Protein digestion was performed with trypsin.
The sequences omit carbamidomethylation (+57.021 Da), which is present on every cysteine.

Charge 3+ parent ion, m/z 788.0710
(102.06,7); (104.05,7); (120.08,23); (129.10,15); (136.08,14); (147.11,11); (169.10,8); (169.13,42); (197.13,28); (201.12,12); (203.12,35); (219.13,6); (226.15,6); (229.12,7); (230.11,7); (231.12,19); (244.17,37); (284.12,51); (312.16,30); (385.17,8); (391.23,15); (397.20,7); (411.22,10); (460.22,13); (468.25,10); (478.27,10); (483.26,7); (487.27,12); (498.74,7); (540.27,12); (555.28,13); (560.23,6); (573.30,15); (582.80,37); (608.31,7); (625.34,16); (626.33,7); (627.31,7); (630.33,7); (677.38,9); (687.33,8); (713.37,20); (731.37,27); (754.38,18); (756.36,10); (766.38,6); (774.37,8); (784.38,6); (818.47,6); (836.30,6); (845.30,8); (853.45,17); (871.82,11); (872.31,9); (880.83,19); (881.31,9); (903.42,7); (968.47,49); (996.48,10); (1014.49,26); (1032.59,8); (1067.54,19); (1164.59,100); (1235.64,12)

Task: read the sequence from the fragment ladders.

Precursor: m/z 788.0710; charge: 3+; neutral mass: 2361.191 Da.

y fragments, read from the C-terminus, starting with one water and one proton (19.018):
y1 147.11: +128.09 = K
y2 244.17: +97.06 = P
y3 391.23: +147.06 = F
y4 478.27: +87.04 = S
y5 625.34: +147.07 = F
y6 754.38: +129.04 = E
y7 853.45: +99.07 = V
y8 968.47: +115.02 = D
y9 1067.54: +99.07 = V
y10 1164.59: +97.05 = P
y11 1235.64: +71.05 = A
Subtracting the last y ion from MH+: 1126.56 = a stretch of undetermined residues

Reading from the N-terminal end, the b series starts at a proton (1.007):
b2 231.12: +230.11 = a gap that fits M + V (order open)
b(n) 460.22: +229.10 = a gap that fits Q + T (order open)
b(n) 573.30: +113.08 = L/I
b(n) 630.33: +57.03 = G
b(n) 731.37: +101.04 = T
b(n) 1014.49: +283.12 = a gap that fits P + W (order open)

Given the precursor mass, the b ion at 1014.49 and the y ion at 1235.64 break bonds that are 113.08 apart: L/I

Combined: (230.11 Da)(229.10 Da)LGT(283.12 Da)LAPVDVEFSFPK. These steps give only the mass of each gap. Read L as L or I.

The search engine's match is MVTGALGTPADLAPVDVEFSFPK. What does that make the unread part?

The gap of 230.11 is MV, calculated 230.109.
The gap of 229.10 is TGA, calculated 229.106.
The gap of 283.12 is PAD, calculated 283.117.
Total: 2361.193 Da calculated, 2361.191 Da from the precursor.

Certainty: almost certain, 99%
Peaks accounted for: 102.06: Imm-E, 104.05: Imm-M, 120.08: Imm-F, 129.10: y1-H2O+, 147.11: y1+, 169.10: internal-PA, 169.13: internal-PV-CO, 197.13: internal-PV, 201.12: internal-VT, 203.12: a2+, 226.15: y2-H2O+, 229.12: internal-DL, 230.11: internal-TGA, 231.12: b2+, 244.17: y2+, 284.12: internal-PAD, 312.16: internal-PVD, 385.17: internal-TPAD, 391.23: y3+, 397.20: internal-PADL, 411.22: internal-PVDV, 460.22: b5+, 468.25: internal-PADLA, 478.27: y4+, 540.27: internal-PVDVE, 573.30: b6+, 582.80: y10++, 608.31: y5-NH3+, 625.34: y5+, 630.33: b7+, 687.33: internal-PVDVEF, 713.37: b8-H2O+, 731.37: b8+, 754.38: y6+, 853.45: y7+, 968.47: y8+, 996.48: b11-H2O+, 1014.49: b11+, 1067.54: y9+, 1164.59: y10+, 1235.64: y11+